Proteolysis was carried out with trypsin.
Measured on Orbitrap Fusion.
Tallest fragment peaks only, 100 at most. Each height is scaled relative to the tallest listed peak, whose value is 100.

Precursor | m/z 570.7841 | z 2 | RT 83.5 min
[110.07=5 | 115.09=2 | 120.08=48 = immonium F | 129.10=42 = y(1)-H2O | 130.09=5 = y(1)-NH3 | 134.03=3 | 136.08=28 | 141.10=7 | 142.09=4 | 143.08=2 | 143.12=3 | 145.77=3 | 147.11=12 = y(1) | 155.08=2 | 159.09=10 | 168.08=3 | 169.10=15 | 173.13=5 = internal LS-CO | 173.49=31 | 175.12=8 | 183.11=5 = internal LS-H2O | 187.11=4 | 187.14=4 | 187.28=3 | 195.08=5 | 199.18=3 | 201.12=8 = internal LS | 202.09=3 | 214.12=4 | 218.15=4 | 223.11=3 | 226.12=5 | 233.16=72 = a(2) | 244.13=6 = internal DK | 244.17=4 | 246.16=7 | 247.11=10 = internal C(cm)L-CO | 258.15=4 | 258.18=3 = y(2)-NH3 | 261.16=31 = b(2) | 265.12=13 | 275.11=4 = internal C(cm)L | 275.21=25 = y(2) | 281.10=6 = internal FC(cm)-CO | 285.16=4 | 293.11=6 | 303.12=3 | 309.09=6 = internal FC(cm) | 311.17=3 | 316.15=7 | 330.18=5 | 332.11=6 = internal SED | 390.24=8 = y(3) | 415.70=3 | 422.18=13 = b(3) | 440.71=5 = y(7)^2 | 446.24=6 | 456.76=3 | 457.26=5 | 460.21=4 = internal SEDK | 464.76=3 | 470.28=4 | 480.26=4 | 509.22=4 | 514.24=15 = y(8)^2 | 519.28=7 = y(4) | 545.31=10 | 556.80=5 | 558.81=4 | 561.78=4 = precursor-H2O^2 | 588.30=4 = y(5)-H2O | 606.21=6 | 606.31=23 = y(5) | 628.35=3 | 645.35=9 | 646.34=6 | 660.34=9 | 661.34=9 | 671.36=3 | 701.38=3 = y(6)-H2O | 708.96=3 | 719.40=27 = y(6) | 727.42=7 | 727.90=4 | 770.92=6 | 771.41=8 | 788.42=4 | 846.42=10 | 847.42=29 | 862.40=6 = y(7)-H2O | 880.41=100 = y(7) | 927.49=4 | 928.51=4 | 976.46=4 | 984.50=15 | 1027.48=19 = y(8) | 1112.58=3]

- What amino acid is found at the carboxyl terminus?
  Lysine, written K.

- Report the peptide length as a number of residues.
  Residue count: 9.

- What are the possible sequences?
  LFC(cm)LSEDKK
Conf.: 0.99

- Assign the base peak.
  m/z 880.41: y(7), the last 7 residues (CLSEDKK), charge 1+.